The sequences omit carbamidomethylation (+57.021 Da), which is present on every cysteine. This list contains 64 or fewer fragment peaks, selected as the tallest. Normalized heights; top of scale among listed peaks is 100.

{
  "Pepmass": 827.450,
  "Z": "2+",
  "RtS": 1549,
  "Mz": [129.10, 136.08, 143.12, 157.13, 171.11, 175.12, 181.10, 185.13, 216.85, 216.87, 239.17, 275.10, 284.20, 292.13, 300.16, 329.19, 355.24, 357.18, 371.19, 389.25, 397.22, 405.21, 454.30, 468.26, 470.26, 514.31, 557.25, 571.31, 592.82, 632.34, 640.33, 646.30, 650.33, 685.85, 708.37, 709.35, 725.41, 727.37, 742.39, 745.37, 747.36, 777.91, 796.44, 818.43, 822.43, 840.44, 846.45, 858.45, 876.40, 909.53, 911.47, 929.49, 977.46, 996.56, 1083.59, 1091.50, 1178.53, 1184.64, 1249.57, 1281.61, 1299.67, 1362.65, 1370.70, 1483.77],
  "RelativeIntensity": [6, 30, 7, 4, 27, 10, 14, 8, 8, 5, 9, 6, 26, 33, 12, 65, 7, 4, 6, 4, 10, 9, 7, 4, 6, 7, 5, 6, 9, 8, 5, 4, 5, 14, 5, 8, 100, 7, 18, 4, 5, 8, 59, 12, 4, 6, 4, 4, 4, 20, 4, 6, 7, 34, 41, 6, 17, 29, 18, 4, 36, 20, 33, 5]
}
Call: VAIADTSSLAPNGKPGR (confident, 99%)
Explained intensity: 71%
Bonds covered: 13 of 16
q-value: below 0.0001
Precursor neutral mass: 1652.885 Da
Residues whose order the peaks leave open: P11-N12, G13-K14, P15-G16
Peak assignments: 175.12 y1, 329.19 y3, 514.31 y5, 725.41 y7, 796.44 y8, 909.53 y9, 996.56 y10, 1083.59 y11, 1184.64 y12, 592.82 y12²⁺, 1299.67 y13, 650.33 y13²⁺, 1370.70 y14, 685.85 y14²⁺, 1483.77 y15, 742.39 y15²⁺, 777.91 y16²⁺, 171.11 b2, 284.20 b3, 355.24 b4, 470.26 b5, 571.31 b6, 745.37 b8, 858.45 b9, 929.49 b10, 708.37 y7-NH3, 640.33 b7-H2O, 727.37 b8-H2O, 840.44 b9-H2O, 143.12 a2, 157.13 int. AI-CO, 185.13 int. AI, 300.16 int. IAD, 371.19 int. AIAD, 397.22 int. PNGK

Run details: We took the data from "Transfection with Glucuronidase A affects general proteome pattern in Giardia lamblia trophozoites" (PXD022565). Organism: Giardia duodenalis assemblage B. Sample details: strain: WBC6; material: trophozoites; genotype: wild type (untransfected); medium: modified TYI-S-33. Cleavage enzyme: trypsin. Which instrument and fragmentation? Q Exactive HF and HCD.